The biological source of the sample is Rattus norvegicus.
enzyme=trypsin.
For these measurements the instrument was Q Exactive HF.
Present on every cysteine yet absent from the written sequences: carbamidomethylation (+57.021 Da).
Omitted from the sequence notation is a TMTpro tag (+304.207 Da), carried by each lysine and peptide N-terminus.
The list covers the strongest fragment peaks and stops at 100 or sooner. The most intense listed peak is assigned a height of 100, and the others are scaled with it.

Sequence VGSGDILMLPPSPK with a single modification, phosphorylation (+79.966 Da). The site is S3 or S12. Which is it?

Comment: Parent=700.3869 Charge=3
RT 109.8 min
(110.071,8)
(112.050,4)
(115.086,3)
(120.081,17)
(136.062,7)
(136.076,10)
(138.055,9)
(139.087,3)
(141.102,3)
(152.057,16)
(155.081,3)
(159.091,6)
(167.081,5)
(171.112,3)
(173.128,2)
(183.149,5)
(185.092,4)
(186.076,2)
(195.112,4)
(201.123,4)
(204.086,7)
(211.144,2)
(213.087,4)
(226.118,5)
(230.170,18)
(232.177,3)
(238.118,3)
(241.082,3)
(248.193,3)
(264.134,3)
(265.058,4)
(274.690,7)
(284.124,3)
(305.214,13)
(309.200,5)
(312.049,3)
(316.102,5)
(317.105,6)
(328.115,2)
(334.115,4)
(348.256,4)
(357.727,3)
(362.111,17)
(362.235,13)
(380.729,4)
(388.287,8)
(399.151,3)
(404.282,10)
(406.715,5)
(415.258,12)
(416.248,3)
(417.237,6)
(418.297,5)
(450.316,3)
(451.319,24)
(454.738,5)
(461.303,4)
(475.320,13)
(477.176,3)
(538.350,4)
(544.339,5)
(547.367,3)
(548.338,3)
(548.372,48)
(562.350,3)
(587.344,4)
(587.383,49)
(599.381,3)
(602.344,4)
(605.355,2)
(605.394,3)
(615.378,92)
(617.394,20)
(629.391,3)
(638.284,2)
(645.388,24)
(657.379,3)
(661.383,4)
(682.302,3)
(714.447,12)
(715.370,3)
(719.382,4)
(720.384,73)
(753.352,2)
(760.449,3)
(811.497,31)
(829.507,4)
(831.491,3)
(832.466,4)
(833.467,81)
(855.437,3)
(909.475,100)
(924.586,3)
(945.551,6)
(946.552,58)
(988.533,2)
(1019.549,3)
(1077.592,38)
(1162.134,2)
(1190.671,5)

Modification site S12, peptide VGSGDILMLPPS[+79.9663]PK. S12 accounts for b5 at 720.384, b6 at 833.467 and y5 at 909.475, which S3 cannot do.

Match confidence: very strong, 99%
Labelled peaks: 183.149: LP-CO internal; 195.112: PP internal; 211.144: LP internal; 265.058: PS[+79.9663] internal; 274.690: y2++; 305.214: tag ion; 309.200: y3-H3PO4++; 357.727: y4-H3PO4++; 362.111: PPS[+79.9663] internal; 404.282: b1; 406.715: y4++; 451.319: y1; 461.303: b2; 548.338: b3; 548.372: y2; 587.344: b4-H2O; 605.355: b4; 617.394: y3-H3PO4; 714.447: y4-H3PO4; 715.370: y3; 720.384: b5; 811.497: y5-H3PO4; 833.467: b6; 909.475: y5; 924.586: y6-H3PO4; 946.552: b7; 1077.592: b8; 1190.671: b9